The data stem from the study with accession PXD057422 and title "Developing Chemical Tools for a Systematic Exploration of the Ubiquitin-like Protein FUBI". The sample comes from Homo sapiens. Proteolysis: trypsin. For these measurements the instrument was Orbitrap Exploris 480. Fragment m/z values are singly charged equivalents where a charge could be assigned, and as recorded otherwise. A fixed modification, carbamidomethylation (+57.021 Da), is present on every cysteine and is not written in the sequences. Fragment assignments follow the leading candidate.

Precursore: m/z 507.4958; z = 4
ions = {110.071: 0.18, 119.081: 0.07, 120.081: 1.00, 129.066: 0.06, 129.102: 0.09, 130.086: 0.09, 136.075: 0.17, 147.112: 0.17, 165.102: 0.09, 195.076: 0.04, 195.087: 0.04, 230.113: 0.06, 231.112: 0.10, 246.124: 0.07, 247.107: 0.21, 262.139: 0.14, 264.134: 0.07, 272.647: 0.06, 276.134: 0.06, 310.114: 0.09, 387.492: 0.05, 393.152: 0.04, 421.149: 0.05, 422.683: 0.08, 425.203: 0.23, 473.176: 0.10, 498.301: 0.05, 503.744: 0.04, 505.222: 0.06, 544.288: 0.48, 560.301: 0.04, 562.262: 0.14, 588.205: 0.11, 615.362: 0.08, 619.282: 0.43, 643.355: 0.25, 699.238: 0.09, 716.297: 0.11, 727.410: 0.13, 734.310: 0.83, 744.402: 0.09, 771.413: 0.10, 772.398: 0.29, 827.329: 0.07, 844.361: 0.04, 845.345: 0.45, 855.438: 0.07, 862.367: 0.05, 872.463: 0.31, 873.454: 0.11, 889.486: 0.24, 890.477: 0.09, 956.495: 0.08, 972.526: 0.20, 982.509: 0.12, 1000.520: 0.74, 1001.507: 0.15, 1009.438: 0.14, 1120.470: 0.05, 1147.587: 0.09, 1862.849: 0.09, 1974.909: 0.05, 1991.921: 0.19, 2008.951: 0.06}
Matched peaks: 110.071: imm(H), 120.081: imm(F), 129.102: y1-18, 130.086: y1-17, 136.075: imm(Y), 147.112: y1, 195.087: internal GH, 230.113: internal TQ, 262.139: y2, 264.134: a2, 272.647: b4-17^2, 276.134: internal QF, 310.114: internal N(deam)GH, 422.683: y7-18^2, 425.203: y3, 473.176: internal N(deam)GHY, 498.301: internal LRVE, 505.222: y8^2, 544.288: b4-17, 562.262: y4, 619.282: y5, 643.355: b5-17, 716.297: y6-18, 734.310: y6, 771.413: b6-18, 772.398: b6-17, 844.361: y7-18, 845.345: y7-17, 862.367: y7, 872.463: b7-18, 873.454: b7-17, 890.477: b7, 1000.520: b8-18, 1001.507: b8-17, 1009.438: y8, 1120.470: y9-17, 1147.587: b9-18, 1862.849: b15-18
Possible peptides: {"QYLRVETQFQN(deam)GHYDK": "very strong"}
Modified residues: deamidation on N11
Chemical formula: C90H131N25O29
Monoisotopic mass: 2025.9545 Da
Precursor error: -0.2 ppm
Share of listed intensity explained: 76%
Bonds covered: 9 of 15
Protein: Acetyl-CoA carboxylase 1 (ACACA, Q13085)
Species: Homo sapiens
Measured neutral mass: 2025.954 Da